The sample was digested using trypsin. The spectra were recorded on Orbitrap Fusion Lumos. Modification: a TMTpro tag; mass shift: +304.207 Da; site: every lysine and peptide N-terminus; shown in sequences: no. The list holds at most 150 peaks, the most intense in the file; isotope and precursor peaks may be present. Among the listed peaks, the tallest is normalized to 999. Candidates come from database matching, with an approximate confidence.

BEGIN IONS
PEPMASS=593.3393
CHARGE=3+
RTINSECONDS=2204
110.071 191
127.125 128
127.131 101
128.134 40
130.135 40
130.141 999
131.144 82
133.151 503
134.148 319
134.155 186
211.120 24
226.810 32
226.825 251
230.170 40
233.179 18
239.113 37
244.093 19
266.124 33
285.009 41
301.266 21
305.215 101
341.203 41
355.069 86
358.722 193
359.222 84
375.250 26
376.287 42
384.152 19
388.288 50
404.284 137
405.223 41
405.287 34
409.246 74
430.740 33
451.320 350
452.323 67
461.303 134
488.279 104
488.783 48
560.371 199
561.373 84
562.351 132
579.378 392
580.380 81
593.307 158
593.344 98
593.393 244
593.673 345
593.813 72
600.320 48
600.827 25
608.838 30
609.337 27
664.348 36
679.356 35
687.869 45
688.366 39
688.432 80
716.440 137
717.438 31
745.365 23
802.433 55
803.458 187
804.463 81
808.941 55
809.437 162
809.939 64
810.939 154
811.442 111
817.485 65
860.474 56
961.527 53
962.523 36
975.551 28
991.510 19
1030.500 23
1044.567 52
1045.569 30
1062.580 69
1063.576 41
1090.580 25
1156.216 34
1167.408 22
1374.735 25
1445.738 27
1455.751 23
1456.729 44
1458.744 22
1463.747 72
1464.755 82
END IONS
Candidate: VGVQN[Deamidated]GTTHQK
Reliability: 0.99
Competing matches: nothing close
Modified residues: deamidation on N5
Monoisotopic mass: 1776.9979 Da
Precursor mass error: -1.1 ppm
Explained intensity: 71%
Bond coverage: 10 of 10
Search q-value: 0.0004
Measured neutral mass: 1776.996 Da
What each peak is: 110.071 = imm H | 127.125 = tag reporter | 127.131 = tag reporter | 128.134 = tag reporter | 130.135 = tag reporter | 130.141 = tag reporter | 131.144 = tag reporter | 133.151 = tag reporter | 134.148 = tag reporter | 134.155 = tag reporter | 211.120 = internal TH-CO | 239.113 = internal TH | 244.093 = internal QN[Deamidated] | 266.124 = internal HQ | 305.215 = intact tag | 358.722 = y3 2+ | 359.222 = y3 2+ isotope | 376.287 = a1 | 404.284 = b1 | 405.287 = b1 isotope | 409.246 = y4 2+ | 451.320 = y1 | 452.323 = y1 isotope | 461.303 = b2 | 488.279 = y6 2+ | 488.783 = y6 2+ isotope | 560.371 = b3 | 561.373 = b3 isotope | 562.351 = y2-NH3 | 579.378 = y2 | 580.380 = y2 isotope | 593.344 = precursor 3+ | 600.320 = b9 2+ | 600.827 = b9 2+ isotope | 664.348 = b10 2+ | 679.356 = y10-NH3 2+ | 687.869 = y10 2+ | 688.366 = y10 2+ isotope | 688.432 = b4 | 716.440 = y3 | 717.438 = y3 isotope | 803.458 = b5 | 804.463 = b5 isotope | 817.485 = y4 | 860.474 = b6 | 961.527 = b7 | 962.523 = b7 isotope | 975.551 = y6 | 1044.567 = b8-H2O | 1045.569 = b8-H2O isotope | 1062.580 = b8 | 1063.576 = b8 isotope | 1090.580 = y7 | 1374.735 = y10